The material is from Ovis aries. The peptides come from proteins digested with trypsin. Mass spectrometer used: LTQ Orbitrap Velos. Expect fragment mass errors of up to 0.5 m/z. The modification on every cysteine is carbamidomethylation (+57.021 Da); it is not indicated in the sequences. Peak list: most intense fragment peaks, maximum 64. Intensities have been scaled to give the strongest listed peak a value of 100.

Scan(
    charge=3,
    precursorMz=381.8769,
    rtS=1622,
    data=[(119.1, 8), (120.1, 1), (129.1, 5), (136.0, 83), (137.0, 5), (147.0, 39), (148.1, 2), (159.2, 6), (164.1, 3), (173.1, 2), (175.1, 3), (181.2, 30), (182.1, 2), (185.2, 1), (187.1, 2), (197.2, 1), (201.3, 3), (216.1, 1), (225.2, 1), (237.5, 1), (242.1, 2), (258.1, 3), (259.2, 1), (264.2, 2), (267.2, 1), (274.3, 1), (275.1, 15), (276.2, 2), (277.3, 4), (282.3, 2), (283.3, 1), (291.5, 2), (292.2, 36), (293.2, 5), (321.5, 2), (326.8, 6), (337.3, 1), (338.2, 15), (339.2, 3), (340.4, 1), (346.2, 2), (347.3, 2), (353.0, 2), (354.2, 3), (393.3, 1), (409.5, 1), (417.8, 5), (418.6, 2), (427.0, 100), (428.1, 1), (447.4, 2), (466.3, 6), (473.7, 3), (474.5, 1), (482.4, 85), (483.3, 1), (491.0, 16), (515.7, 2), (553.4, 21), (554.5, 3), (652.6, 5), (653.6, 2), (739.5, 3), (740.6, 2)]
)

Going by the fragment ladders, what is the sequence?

Precursor: m/z 381.8769; charge: 3+; neutral mass: 1142.609 Da.

y-ion series, C-terminus onward, starting at 19.018 (water plus a proton):
y1 175.1: +156.1 = R
y2 338.2: +163.1 = Y
y3 466.3: +128.1 = K/Q
y4 553.4: +87.1 = S
y5 652.6: +99.2 = V
y6 739.5: +86.9 = S
The gap from the last y ion to the whole peptide (MH+) is 404.1, which corresponds to a gap of unknown composition

Putting the steps together: <gap 404.1>SVS(K/Q)YR. This is not a full sequence.

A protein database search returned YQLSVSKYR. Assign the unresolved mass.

YQL accounts for the 404.1 gap (calc. 404.206).
Calculated mass 1142.608 Da; observed 1142.609 Da.

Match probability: 0.99
Fragment assignments:
136.0 Imm-Y
175.1 y1+
275.1 b2-NH3+
277.3 y4++
292.2 b2+
326.8 y5++
338.2 y2+
427.0 y7++
466.3 y3+
491.0 y8++
553.4 y4+
554.5 y4+ 13C
652.6 y5+
653.6 y5+ 13C
739.5 y6+
740.6 y6+ 13C